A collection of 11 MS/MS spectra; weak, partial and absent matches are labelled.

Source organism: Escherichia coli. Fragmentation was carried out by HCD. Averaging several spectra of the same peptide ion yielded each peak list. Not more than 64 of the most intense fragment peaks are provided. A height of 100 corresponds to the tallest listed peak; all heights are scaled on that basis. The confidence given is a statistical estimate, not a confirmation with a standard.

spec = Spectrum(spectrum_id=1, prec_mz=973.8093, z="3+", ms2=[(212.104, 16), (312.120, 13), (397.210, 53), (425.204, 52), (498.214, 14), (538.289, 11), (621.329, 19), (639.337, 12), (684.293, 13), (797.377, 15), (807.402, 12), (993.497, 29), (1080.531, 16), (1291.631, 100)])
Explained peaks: {"y3 +C(+57.02)YR": 498.214, "y4 +W": 684.293, "y5 +L": 797.377, "y7 +PV": 993.497, "y8 +S": 1080.531, "y10 +PN": 1291.631, "b3 +Q(-17.03)EA": 312.120, "b4 +I": 425.204, "b5 +L": 538.289, "b6 +T": 639.337, "b6-H2O": 621.329, "b7-H2O": 807.402, "a4": 397.210, "internal-PN": 212.104}
Peptide matches:
#1 Q(-17.03)EAILTWGNYQDLLPNSPVLWC(+57.02)YR (0.90)
Modifications: cyclisation to pyroglutamate on Q1 and carbamidomethylation on C22; Molecular formula: C135H195N33O38S

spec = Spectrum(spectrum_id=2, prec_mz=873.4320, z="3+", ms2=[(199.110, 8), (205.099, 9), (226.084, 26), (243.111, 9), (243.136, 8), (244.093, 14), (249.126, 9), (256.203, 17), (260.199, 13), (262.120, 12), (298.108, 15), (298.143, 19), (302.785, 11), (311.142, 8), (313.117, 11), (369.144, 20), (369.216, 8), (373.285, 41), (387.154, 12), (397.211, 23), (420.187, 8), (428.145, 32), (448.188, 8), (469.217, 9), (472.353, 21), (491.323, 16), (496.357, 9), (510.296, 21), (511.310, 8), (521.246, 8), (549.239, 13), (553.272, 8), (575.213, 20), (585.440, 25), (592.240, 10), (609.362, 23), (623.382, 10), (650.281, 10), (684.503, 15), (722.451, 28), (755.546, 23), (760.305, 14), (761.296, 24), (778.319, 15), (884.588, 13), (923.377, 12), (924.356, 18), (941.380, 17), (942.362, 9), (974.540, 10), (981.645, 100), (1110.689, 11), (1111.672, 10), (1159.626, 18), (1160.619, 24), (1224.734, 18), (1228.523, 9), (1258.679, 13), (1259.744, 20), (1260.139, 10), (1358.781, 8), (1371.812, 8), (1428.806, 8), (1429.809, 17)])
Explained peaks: {"y2 +IK": 260.199, "y3 +L": 373.285, "y4 +V": 472.353, "y5 +L": 585.440, "y6 +V": 684.503, "y7 +A": 755.546, "y8 +E": 884.588, "y9 +P": 981.645, "y9++": 491.323, "y10 +E": 1110.689, "y13 +GFN(+0.98)": 1429.809, "b2 +QN": 243.111, "b5 +SDF": 592.240, "b6 +W": 778.319, "b7 +Y": 941.380, "b2-NH3": 226.084, "b3-NH3": 313.117, "b4-NH3": 428.145, "b5-NH3": 575.213, "b6-H2O": 760.305, "b6-NH3": 761.296, "b7-H2O": 923.377, "b7-NH3": 924.356, "b10-H2O": 1228.523, "internal-GF": 205.099, "internal-FT": 249.126, "internal-PEA": 298.143, "internal-YF": 311.142, "internal-PEAV": 397.211, "internal-YFTG": 469.217, "internal-PEAVL": 510.296, "internal-PEAVLV": 609.362}
Peptide matches:
#1 QNSDFWYFTGFN(+0.98)EPEAVLVLIK (0.99)
Modifications: deamidation on N12; Molecular formula: C125H176N26O36

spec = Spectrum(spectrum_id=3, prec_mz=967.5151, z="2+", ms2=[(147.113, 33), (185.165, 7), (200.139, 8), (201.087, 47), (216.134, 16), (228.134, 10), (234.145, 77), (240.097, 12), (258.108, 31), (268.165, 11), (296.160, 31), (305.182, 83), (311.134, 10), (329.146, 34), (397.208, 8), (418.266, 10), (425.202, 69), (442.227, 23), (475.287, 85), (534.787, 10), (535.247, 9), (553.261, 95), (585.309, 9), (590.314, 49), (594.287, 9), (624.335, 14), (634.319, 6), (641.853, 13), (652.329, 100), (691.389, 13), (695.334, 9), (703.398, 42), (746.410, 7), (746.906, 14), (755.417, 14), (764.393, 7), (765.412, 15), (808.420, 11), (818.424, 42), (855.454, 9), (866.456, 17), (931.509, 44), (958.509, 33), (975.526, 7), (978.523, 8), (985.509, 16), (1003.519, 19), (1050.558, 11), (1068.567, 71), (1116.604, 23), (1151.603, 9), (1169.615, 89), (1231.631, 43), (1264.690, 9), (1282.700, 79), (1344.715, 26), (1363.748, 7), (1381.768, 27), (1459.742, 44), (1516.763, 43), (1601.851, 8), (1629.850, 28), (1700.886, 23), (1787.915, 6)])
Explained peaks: {"y1 +K": 147.113, "y2 +S": 234.145, "y3 +A": 305.182, "y4 +I": 418.266, "y5 +G": 475.287, "y6 +N(+0.98)": 590.314, "y7 +L": 703.398, "y8 +D": 818.424, "y9 +L": 931.509, "y10 +H": 1068.567, "y10++": 534.787, "y11 +T": 1169.615, "y11++": 585.309, "y12 +L": 1282.700, "y12++": 641.853, "y13 +V": 1381.768, "y13++": 691.389, "y14++ +Q": 755.417, "y16++ +AE": 855.454, "b3 +Q(-17.03)LA": 296.160, "b4 +E": 425.202, "b5 +Q": 553.261, "b6 +V": 652.329, "b7 +L": 765.412, "b8 +T": 866.456, "b9 +H": 1003.519, "b10 +L": 1116.604, "b11 +D": 1231.631, "b12 +L": 1344.715, "b13 +N(+0.98)": 1459.742, "b14 +G": 1516.763, "b15 +I": 1629.850, "b16 +A": 1700.886, "b17 +S": 1787.915, "y2-H2O": 216.134, "y10-H2O": 1050.558, "y11-H2O": 1151.603, "y12-H2O": 1264.690, "y13-H2O": 1363.748, "y14-H2O++": 746.410, "y14-NH3++": 746.906, "b5-H2O": 535.247, "b6-H2O": 634.319, "b9-H2O": 985.509, "a3": 268.165, "a4": 397.208, "a6": 624.335, "a9": 975.526, "a15": 1601.851, "precursor-H2O++": 958.509, "internal-QV-CO": 200.139, "internal-AE": 201.087, "internal-QV": 228.134, "internal-EQ-H2O": 240.097, "internal-EQ": 258.108, "internal-AEQ-H2O": 311.134, "internal-AEQ": 329.146, "internal-LAEQ": 442.227}
Peptide matches:
#1 Q(-17.03)LAEQVLTHLDLN(+0.98)GIASK (0.99)
Modifications: cyclisation to pyroglutamate on Q1 and deamidation on N13; Molecular formula: C85H140N22O29

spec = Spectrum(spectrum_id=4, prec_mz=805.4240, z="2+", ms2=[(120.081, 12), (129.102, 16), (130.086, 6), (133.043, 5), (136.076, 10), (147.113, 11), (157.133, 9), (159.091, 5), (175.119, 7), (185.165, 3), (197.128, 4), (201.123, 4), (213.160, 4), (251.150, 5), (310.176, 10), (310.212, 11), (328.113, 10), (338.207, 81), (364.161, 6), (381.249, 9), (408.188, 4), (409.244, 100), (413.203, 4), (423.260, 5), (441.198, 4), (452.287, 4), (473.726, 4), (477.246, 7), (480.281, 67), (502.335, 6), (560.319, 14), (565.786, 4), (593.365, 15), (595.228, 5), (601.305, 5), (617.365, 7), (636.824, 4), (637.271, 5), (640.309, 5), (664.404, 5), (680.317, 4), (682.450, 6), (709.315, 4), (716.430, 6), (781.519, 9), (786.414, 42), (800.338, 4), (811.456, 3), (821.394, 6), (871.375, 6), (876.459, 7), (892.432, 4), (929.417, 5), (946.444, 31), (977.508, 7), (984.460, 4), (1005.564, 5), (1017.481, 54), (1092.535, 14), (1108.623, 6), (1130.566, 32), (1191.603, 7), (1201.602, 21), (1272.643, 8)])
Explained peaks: {"y1 +K": 147.113, "y2 +Y": 310.176, "y3 +L": 423.260, "y4 +H": 560.319, "y6 +PE": 786.414, "y7 +C(+57.02)": 946.444, "y7++": 473.726, "y8 +A": 1017.481, "y9 +L": 1130.566, "y9++": 565.786, "y10 +A": 1201.602, "y10++": 601.305, "y11 +A": 1272.643, "y11++": 636.824, "b3 +Q(-17.03)LL": 338.207, "b4 +A": 409.244, "b5 +A": 480.281, "b6 +L": 593.365, "b7 +A": 664.404, "y1-H2O": 129.102, "y1-NH3": 130.086, "y7-NH3": 929.417, "a2": 197.128, "a3": 310.212, "a4": 381.249, "a5": 452.287, "internal-HL": 251.150, "internal-PEH": 364.161, "internal-PEHL": 477.246, "internal-PEHLY": 640.309, "imm C(cam)": 133.043, "imm Y": 136.076}
Peptide matches:
#1 Q(-17.03)LLAALAC(+57.02)PEHLYK (0.99)
Modifications: cyclisation to pyroglutamate on Q1 and carbamidomethylation on C8; Molecular formula: C74H116N18O20S

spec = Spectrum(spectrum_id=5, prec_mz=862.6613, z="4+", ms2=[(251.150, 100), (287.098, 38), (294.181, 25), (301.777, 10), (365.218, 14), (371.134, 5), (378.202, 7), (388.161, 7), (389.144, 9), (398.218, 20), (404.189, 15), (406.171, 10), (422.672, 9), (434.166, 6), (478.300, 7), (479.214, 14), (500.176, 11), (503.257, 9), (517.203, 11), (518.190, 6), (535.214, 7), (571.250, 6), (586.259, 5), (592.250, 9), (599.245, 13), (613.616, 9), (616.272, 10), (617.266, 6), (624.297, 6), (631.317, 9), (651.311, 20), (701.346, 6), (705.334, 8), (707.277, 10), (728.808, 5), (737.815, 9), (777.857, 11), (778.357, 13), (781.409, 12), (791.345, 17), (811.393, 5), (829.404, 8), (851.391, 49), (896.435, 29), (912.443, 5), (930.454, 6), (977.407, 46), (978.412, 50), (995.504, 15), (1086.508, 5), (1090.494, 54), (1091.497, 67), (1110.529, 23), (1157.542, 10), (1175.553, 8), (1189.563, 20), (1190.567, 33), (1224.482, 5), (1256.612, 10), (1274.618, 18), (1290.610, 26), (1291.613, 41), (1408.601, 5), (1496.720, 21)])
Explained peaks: {"y3 +NDR": 404.189, "y4 +V": 503.257, "y5 +Q": 631.317, "y6 +C(+57.02)": 791.345, "y8 +DA": 977.407, "y9 +L": 1090.494, "y10 +V": 1189.563, "y11 +T": 1290.610, "y8 isotope": 978.412, "y9 isotope": 1091.497, "y11 isotope": 1291.613}
Peptide matches:
#1 PN(+0.98)HSVQIGIRTEFDKDN(+0.98)GFTVLDAC(+57.02)QVNDR (0.90)
Modifications: deamidation on N2, deamidation on N17 and carbamidomethylation on C25; Molecular formula: C146H227N43O52S

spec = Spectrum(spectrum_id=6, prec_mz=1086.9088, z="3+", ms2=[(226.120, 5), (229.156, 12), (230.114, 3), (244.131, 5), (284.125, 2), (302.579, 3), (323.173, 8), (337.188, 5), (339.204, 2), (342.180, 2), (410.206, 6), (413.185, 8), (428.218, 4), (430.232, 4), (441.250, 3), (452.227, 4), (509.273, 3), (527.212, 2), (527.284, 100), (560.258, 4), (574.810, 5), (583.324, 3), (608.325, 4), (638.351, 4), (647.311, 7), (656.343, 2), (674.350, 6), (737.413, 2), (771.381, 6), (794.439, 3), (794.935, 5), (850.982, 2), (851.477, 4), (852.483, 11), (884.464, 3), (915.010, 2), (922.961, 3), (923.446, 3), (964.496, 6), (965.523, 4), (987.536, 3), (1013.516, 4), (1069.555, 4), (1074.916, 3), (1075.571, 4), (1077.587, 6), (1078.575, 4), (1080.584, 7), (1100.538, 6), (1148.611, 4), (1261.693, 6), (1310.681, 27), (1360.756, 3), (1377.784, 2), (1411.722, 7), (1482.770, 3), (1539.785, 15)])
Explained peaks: {"y3 +YNR": 452.227, "y5 +GV": 608.325, "y6 +Y": 771.381, "y7 +L": 884.464, "y8 +E": 1013.516, "y9 +S": 1100.538, "y11 +PL": 1310.681, "y12 +T": 1411.722, "y13 +A": 1482.770, "y14 +G": 1539.785, "b2 +QP": 226.120, "b3 +L": 339.204, "b11++": 583.324, "b13 +LV": 1377.784, "b9-NH3": 964.496, "b10-NH3": 1077.587, "b11-NH3": 1148.611, "b11-NH3++": 574.810, "b12-NH3": 1261.693, "b13-NH3": 1360.756, "b15-H2O++": 794.935, "b16-H2O++": 851.477, "internal-GAT": 230.114, "b10-NH3 isotope": 1078.575}
Peptide matches:
#1 QPLQSGDRVIALVN(+0.98)NLGATPLSELYGVYNR (0.55)
#2 QPLQSGDRVIALVNN(+0.98)LGATPLSELYGVYNR (0.35)

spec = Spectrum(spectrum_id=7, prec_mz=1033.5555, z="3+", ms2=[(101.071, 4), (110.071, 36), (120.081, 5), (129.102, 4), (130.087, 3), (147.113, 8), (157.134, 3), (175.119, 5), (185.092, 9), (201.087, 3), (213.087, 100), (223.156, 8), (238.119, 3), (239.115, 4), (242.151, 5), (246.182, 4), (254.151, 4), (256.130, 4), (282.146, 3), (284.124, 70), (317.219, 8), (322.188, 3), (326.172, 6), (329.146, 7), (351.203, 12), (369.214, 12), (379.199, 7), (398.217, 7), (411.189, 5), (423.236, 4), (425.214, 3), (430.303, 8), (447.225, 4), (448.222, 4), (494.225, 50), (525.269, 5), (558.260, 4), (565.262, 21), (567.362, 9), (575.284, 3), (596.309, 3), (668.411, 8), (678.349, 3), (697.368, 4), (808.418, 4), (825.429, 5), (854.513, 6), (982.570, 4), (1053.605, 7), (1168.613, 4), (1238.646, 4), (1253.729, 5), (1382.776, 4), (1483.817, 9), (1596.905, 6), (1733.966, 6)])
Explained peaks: {"y1 +K": 147.113, "y2 +V": 246.182, "y3 +A": 317.219, "y4 +I": 430.303, "y5 +H": 567.362, "y6 +T": 668.411, "y8 +SV": 854.513, "y9 +Q": 982.570, "y10 +A": 1053.605, "y12 +SL": 1253.729, "y13 +E": 1382.776, "y14 +T": 1483.817, "y15 +L": 1596.905, "y16 +H": 1733.966, "b3 +Q(-17.03)GL": 282.146, "b4 +P": 379.199, "b5 +D": 494.225, "b6 +A": 565.262, "b7 +I": 678.349, "y1-H2O": 129.102, "y1-NH3": 130.087, "a3": 254.151, "a4": 351.203, "internal-PD-CO": 185.092, "internal-AE": 201.087, "internal-PD": 213.087, "internal-TH": 239.115, "internal-IQ": 242.151, "internal-PDA": 284.124, "internal-HIA": 322.188, "internal-LPD": 326.172, "internal-QAE": 329.146, "internal-FLH": 398.217, "internal-THIA": 423.236, "internal-SVTH": 425.214, "internal-AEVF": 447.225, "internal-PDAIQ": 525.269, "internal-PDAIQA": 596.309, "imm Q": 101.071, "imm H": 110.071, "imm F": 120.081}
Peptide matches:
#1 Q(-17.03)GLPDAIQAEVFLHLTESLAQSVTHIAVK (0.99)
Modifications: cyclisation to pyroglutamate on Q1; Molecular formula: C140H224N36O43

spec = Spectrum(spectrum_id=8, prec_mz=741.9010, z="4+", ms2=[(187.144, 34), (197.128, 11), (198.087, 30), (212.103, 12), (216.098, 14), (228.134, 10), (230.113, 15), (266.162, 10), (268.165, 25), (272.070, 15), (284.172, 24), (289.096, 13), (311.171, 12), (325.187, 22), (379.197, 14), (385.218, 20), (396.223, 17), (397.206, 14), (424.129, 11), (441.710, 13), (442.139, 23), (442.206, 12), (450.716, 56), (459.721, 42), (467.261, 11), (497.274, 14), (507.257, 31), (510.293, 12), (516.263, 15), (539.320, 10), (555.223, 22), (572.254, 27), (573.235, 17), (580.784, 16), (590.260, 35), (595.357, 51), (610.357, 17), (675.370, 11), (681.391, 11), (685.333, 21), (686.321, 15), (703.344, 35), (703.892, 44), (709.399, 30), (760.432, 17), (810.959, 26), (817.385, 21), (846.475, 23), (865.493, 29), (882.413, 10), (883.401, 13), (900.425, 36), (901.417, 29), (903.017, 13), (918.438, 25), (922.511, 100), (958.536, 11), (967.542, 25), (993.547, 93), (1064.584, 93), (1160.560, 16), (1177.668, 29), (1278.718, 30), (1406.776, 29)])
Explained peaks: {"y2 +HK": 284.172, "y3 +T": 385.218, "y5 +PL": 595.357, "y6 +N": 709.399, "y8 +GV": 865.493, "y9 +G": 922.511, "y10 +A": 993.547, "y10++": 497.274, "y11 +A": 1064.584, "y12 +L": 1177.668, "y13 +T": 1278.718, "y15 +GA": 1406.776, "y15++": 703.892, "y16++ +L": 760.432, "y17++ +T": 810.959, "y18++ +A": 846.475, "y19++ +L": 903.017, "y20++ +E": 967.542, "b2 +QC(+57.02)": 289.096, "b5 +STL": 590.260, "b6 +L": 703.344, "b7 +N": 817.385, "b8 +T": 918.438, "b10 +IE": 1160.560, "y2-H2O": 266.162, "y7-NH3++": 396.223, "y20-H2O++": 958.536, "b2-NH3": 272.070, "b5-H2O": 572.254, "b5-NH3": 573.235, "b6-H2O": 685.333, "b6-NH3": 686.321, "b8-H2O": 900.425, "internal-NT-H2O": 198.087, "internal-NP": 212.103, "internal-NT": 216.098, "internal-LN": 228.134, "internal-GAT": 230.113, "internal-VNP": 311.171, "internal-NPL": 325.187, "b8-H2O isotope": 901.417}
Peptide matches:
#1 QC(+57.02)STLLNTIELATLGATLAAGGVNPLTHK (0.99)
Modifications: carbamidomethylation on C2; Molecular formula: C128H218N36O42S

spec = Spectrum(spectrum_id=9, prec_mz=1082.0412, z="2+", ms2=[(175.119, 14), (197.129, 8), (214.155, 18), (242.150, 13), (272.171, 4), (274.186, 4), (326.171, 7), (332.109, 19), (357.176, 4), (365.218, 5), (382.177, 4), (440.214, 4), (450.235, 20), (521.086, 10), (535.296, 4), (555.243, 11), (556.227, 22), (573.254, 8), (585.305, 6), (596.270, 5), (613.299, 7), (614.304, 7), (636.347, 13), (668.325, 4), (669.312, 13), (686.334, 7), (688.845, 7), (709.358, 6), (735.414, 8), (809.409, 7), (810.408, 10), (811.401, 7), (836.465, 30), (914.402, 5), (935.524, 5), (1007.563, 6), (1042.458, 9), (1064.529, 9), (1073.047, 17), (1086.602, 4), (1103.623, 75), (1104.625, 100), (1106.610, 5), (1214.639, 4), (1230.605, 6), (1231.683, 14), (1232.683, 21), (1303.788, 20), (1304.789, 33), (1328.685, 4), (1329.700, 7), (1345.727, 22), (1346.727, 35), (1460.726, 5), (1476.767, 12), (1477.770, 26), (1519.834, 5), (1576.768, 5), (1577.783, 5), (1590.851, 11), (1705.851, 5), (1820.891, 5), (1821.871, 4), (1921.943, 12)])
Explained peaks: {"y1 +R": 175.119, "y2 +V": 274.186, "y4 +NF": 535.296, "y5 +T": 636.347, "y6 +V": 735.414, "y7 +T": 836.465, "y8 +V": 935.524, "y10 +PA": 1103.623, "y11 +Q": 1231.683, "y12 +N(+0.98)": 1346.727, "y13 +M": 1477.770, "y14 +L": 1590.851, "y15 +D": 1705.851, "y16 +D": 1820.891, "y17 +T": 1921.943, "b2 +QI": 242.150, "b5 +TDD": 573.254, "b6 +L": 686.334, "y10-NH3": 1086.602, "y11-NH3": 1214.639, "y12-H2O": 1328.685, "y12-NH3": 1329.700, "y13-NH3": 1460.726, "b3-NH3": 326.171, "b4-H2O": 440.214, "b5-H2O": 555.243, "b5-NH3": 556.227, "b6-H2O": 668.325, "b6-NH3": 669.312, "b8-H2O": 914.402, "b9-H2O": 1042.458, "a2": 214.155, "precursor-H2O++": 1073.047, "internal-TDD": 332.109, "y10 isotope": 1104.625, "y11 isotope": 1232.683, "y16 isotope": 1821.871}
Peptide matches:
#1 QITDDLMN(+0.98)QPAVTVTNFVR (0.99)
Modifications: deamidation on N8; Molecular formula: C93H151N25O32S

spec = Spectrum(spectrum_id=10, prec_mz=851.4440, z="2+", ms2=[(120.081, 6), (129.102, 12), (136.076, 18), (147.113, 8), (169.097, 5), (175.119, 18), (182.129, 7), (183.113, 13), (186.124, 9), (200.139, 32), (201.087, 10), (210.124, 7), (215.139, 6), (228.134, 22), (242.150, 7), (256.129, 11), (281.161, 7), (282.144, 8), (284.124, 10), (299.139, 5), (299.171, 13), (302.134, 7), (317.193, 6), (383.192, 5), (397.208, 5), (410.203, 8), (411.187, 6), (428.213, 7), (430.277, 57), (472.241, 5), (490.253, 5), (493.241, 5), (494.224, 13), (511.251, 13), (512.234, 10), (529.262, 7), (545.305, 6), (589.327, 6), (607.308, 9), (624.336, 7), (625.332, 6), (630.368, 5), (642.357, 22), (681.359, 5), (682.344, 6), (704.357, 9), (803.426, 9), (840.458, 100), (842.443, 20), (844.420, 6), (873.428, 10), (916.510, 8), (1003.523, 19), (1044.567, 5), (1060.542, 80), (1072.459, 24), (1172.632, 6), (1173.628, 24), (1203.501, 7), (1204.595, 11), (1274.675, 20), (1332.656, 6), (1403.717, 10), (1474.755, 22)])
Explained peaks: {"y1 +R": 175.119, "y3 +AA": 317.193, "y4 +L": 430.277, "y5 +N(+0.98)": 545.305, "y8 +PTP": 840.458, "y9 +Y": 1003.523, "y11 +IG": 1173.628, "y12 +T": 1274.675, "y13 +E": 1403.717, "y14 +A": 1474.755, "b2 +QV": 228.134, "b3 +A": 299.171, "b4 +E": 428.213, "b5 +T": 529.262, "b2-H2O": 210.124, "b3-H2O": 281.161, "b3-NH3": 282.144, "b4-H2O": 410.203, "b4-NH3": 411.187, "b5-H2O": 511.251, "b5-NH3": 512.234, "b6-H2O": 624.336, "b7-H2O": 681.359, "b7-NH3": 682.344, "b8-H2O": 844.420, "a2": 200.139, "precursor-H2O++": 842.443, "internal-AE": 201.087, "internal-TI": 215.139, "internal-AET-H2O": 284.124, "internal-AET": 302.134, "internal-PN(+0.98)LA": 397.208, "imm Y": 136.076}
Peptide matches:
#1 QVAETIGYPTPN(+0.98)LAAR (0.99)
Modifications: deamidation on N12; Molecular formula: C75H120N20O25

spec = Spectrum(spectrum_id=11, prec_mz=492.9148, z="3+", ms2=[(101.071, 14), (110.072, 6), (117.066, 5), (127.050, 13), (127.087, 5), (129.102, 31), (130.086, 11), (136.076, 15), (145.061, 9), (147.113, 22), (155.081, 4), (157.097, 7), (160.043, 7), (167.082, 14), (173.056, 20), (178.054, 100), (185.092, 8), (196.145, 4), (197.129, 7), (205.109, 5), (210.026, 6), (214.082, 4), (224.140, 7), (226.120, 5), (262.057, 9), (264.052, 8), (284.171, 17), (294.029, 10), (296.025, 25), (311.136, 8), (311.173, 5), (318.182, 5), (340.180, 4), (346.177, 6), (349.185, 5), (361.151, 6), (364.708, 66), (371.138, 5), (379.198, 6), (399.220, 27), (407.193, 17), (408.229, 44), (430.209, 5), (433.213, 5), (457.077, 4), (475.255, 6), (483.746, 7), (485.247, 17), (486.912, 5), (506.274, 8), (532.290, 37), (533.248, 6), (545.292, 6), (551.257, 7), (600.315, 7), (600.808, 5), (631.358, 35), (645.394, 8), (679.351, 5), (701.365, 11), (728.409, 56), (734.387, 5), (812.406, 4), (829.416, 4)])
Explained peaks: {"y1 +K": 147.113, "y6": 645.394, "y10++": 545.292, "y1-H2O": 129.102, "y1-NH3": 130.086, "y11-H2O++": 600.315, "y11-NH3++": 600.808, "b3-NH3": 371.138, "a1": 101.071, "precursor-H2O+++": 486.912}
Peptide matches:
#1 QMQMNAQAEKVAK (0.90)
Modifications: none; Molecular formula: C60H105N19O20S2